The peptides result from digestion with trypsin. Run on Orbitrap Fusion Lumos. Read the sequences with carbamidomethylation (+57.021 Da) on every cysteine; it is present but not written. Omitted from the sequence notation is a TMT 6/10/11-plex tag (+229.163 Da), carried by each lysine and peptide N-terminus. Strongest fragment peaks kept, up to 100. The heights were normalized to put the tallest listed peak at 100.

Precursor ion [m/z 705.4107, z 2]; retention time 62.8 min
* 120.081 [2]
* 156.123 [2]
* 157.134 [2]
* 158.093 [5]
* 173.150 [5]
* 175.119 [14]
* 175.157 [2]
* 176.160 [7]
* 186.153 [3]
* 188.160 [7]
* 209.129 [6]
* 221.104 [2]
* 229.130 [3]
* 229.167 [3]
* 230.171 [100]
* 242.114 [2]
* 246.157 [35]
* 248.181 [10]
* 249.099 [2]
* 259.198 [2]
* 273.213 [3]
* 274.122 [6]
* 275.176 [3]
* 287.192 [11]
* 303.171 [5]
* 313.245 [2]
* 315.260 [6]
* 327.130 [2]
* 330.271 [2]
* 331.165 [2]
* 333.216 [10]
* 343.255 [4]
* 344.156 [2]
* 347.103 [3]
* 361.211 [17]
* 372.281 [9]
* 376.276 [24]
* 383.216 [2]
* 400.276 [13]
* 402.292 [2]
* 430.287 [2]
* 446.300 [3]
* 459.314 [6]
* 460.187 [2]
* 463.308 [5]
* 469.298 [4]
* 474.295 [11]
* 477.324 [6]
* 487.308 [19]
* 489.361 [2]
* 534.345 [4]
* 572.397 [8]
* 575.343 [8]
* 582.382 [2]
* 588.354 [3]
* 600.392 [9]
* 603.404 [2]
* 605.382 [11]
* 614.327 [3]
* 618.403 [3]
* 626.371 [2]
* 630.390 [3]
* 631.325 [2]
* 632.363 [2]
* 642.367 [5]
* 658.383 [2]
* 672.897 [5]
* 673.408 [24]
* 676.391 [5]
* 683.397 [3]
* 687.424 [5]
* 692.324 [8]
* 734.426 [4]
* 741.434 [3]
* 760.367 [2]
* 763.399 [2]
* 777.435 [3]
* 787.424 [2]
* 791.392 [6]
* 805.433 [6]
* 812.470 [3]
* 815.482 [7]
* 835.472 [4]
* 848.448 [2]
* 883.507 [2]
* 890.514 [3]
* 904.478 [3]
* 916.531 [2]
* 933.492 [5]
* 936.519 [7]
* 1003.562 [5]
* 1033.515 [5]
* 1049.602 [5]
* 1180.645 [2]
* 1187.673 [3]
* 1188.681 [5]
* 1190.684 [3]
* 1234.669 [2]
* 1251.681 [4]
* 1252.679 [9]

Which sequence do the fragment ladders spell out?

Charge 2+ and m/z 705.4107 put the neutral mass of the precursor at 1408.807 Da.

Reading from the C-terminal end, the y series starts at water plus a proton (19.018):
y1 376.276: +357.258 = K(+229.16)
y2 477.324: +101.048 = T
y3 605.382: +128.058 = Q
y4 734.426: +129.044 = E
y5 835.472: +101.046 = T
y6 936.519: +101.047 = T
y7 1049.602: +113.083 = L/I
Last y ion to whole peptide (MH+): 360.21 = M with the terminal +229.16

Here is the b series, read from the N-terminus and starting from a proton (1.007):
b1 361.211: +360.204 = M with the terminal +229.16
b2 474.295: +113.084 = L/I
b3 575.343: +101.048 = T
b4 676.391: +101.048 = T
b5 805.433: +129.042 = E
b6 933.492: +128.059 = Q
Difference between MH+ less water and the last b ion: 458.31 = a gap, perhaps K(+229.16) + T

Match = MLTTEQTK, mass (calc.) = 1408.800 Da. These steps cannot tell L from I.

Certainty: 0.99
What each peak is:
intact tag 230.17
y1 376.28
b1 361.21
y3 605.38
b2 474.30
a1 333.22
b3 575.34
y6 936.52
y2 477.32
b5 805.43
y2-H2O 459.31
y7 1049.60
b4 676.39
b6 933.49
y5 835.47
y4 734.43
a2 446.30
a5 777.44
y3-NH3 588.35
b4-H2O 658.38
b5-H2O 787.42
Probable second peptide in the scan: SCSQVLEHQPDNIK, 3+, precursor 705.04. Ions: y2 489.36, y3 603.40, b4 692.32, b5 791.39, y5 815.48, b6 904.48, b7 1033.52